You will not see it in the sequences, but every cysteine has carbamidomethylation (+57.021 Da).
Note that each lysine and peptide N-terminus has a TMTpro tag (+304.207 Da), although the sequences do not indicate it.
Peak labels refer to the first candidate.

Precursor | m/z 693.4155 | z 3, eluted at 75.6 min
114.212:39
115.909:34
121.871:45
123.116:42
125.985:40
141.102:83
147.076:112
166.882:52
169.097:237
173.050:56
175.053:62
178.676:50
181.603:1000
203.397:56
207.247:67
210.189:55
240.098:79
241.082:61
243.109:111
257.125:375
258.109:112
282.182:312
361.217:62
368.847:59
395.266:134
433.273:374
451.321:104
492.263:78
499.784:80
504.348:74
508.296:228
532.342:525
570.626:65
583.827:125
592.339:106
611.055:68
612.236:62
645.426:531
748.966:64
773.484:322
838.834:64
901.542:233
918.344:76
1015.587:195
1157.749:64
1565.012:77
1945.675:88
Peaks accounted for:
y1 +Q 147.076
b1 +Q 433.273
b2 +V 532.342
b3 +I 645.426
b4 +Q 773.484
b5 +Q 901.542
b6 +N 1015.587
y2-H2O 257.125
y2-NH3 258.109
a2 504.348
internal PAL 282.182
internal PALL 395.266
Shortlist:
1. QVIQQNPALLPALLQQ (confidence 90%)
Chemical formula: C88[13C]7H161N23[15N]2O26
Precursor mass error: +1.3 ppm
Share of listed intensity explained: 48%
Bonds covered: 7 of 15
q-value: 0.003
Protein's organism: Mus musculus
Observed mass: 2077.225 Da
Stretches of unproven order: P7-Q15

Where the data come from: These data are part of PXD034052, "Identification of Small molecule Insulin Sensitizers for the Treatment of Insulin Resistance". Taxon: Mus musculus. Sample conditions: multiplex: pooled TMTpro-16plex channels of mixed experimental conditions. The proteins had been digested by trypsin. Peptides were fragmented with HCD and the spectra were recorded on Orbitrap Eclipse.